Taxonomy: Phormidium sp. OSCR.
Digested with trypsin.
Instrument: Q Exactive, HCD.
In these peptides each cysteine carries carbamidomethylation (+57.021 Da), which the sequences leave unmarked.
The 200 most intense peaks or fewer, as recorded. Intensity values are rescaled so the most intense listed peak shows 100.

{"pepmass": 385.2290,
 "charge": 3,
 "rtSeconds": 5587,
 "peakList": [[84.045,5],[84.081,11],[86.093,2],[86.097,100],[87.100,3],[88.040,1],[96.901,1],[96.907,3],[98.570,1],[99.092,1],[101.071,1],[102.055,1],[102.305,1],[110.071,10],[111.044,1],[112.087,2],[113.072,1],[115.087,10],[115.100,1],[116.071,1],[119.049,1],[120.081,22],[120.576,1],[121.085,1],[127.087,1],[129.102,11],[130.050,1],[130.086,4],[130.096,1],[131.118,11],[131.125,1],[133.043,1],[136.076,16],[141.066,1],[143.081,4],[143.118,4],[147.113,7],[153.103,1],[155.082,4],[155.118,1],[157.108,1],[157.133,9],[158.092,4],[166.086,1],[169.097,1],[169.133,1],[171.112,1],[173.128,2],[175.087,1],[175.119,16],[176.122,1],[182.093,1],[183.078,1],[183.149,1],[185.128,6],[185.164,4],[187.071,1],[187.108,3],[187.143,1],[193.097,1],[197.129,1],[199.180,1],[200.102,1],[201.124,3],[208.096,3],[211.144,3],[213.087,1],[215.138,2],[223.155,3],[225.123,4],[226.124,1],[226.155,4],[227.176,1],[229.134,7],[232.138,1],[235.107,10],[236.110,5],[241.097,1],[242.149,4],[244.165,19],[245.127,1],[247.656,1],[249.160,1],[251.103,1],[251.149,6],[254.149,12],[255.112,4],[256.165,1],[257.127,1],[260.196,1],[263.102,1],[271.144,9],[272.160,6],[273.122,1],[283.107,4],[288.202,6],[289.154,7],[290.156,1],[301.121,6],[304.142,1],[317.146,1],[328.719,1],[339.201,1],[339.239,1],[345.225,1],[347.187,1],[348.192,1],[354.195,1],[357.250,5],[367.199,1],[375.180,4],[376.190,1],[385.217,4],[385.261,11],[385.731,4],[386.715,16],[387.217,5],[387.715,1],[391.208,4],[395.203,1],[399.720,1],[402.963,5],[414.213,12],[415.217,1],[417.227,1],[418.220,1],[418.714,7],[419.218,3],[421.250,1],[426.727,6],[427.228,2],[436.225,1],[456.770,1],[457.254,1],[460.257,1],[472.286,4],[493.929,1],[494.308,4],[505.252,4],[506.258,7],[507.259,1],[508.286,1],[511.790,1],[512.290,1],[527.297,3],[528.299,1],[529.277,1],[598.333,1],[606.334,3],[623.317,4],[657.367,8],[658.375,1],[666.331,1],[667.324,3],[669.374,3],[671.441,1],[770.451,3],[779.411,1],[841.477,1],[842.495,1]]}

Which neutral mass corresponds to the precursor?
Take the m/z, subtract 1.00728, multiply what remains by 3, and you get 1152.665 Da.

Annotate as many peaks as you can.
147.113 → y1
244.165 → y2
357.250 → y3
494.308 → y4
247.656 → y4 2+
657.367 → y5
770.451 → y6
421.250 → y7 2+
456.770 → y8 2+
242.149 → b2
129.102 → y1-H2O
130.086 → y1-NH3
226.155 → y2-H2O
339.239 → y3-H2O
225.123 → b2-NH3
367.199 → b4-NH3
779.411 → b7-H2O
256.165 → int AAL
348.192 → int ALY
414.213 → int LYH
527.297 → int LYHL
84.045 → immonium Q-NH3
84.081 → immonium K-NH3
86.097 → immonium L/I
101.071 → immonium Q
110.071 → immonium H
136.076 → immonium Y
87.100 → immonium L/I isotope
226.124 → b2-NH3 isotope
415.217 → int LYH isotope
528.299 → int LYHL isotope
658.375 → y5 isotope

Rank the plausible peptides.
LQAALYHLPK (prob. 0.99)